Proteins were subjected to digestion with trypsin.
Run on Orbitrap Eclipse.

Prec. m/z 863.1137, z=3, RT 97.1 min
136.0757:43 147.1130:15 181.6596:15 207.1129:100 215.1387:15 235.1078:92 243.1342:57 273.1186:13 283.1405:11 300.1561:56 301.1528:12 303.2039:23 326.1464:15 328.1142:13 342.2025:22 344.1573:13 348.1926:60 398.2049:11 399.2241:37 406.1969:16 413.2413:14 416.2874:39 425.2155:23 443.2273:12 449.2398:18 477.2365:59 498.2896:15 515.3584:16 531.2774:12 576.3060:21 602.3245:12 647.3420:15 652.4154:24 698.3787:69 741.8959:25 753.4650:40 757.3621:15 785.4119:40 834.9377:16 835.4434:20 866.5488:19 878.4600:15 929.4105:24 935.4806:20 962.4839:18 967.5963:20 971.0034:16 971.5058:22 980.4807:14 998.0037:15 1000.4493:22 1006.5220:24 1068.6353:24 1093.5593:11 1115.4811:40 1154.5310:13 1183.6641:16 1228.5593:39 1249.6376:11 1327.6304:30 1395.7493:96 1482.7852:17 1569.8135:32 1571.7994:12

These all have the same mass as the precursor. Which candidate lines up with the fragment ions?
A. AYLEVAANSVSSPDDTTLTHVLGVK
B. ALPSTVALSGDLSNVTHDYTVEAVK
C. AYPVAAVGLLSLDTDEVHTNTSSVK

Which one? A, AYLEVAANSVSSPDDTTLTHVLGVK. The matched b and y ions number 25 for A, 2 for B and 2 for C.

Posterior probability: 99%
Annotation: 136.0757 -> immonium Y, 147.1130 -> y1, 207.1129 -> a2, 215.1387 -> int. TL, 235.1078 -> b2, 243.1342 -> int. LE, 273.1186 -> int. ANS, 283.1405 -> int. NSV-H2O, 301.1528 -> int. NSV, 303.2039 -> y3, 328.1142 -> int. PDD, 342.2025 -> int. LEV, 344.1573 -> int. AANS, 348.1926 -> b3, 406.1969 -> int. YLE, 413.2413 -> int. LEVA, 416.2874 -> y4, 449.2398 -> a4, 477.2365 -> b4, 515.3584 -> y5, 576.3060 -> b5, 647.3420 -> b6, 652.4154 -> y6, 698.3787 -> y13(2+), 741.8959 -> y14(2+), 753.4650 -> y7, 785.4119 -> y15(2+), 866.5488 -> y8, 878.4600 -> y17(2+), 935.4806 -> y18(2+), 962.4839 -> y19-NH3(2+), 967.5963 -> y9, 971.0034 -> y19(2+), 971.5058 -> y19(2+) 13C, 998.0037 -> y20-NH3(2+), 1006.5220 -> y20(2+), 1068.6353 -> y10, 1183.6641 -> y11, 1249.6376 -> y24-H2O(2+), 1395.7493 -> y13, 1482.7852 -> y14, 1569.8135 -> y15
Probable second peptide in the scan: DALVVIDAGDFGSYAGR, charge 2, m/z 863.43; its peaks: 300.1561 -> b3, 399.2241 -> b4, 498.2896 -> b5, 757.3621 -> y7, 929.4105 -> y9, 1000.4493 -> y10, 1115.4811 -> y11, 1228.5593 -> y12, 1327.6304 -> y13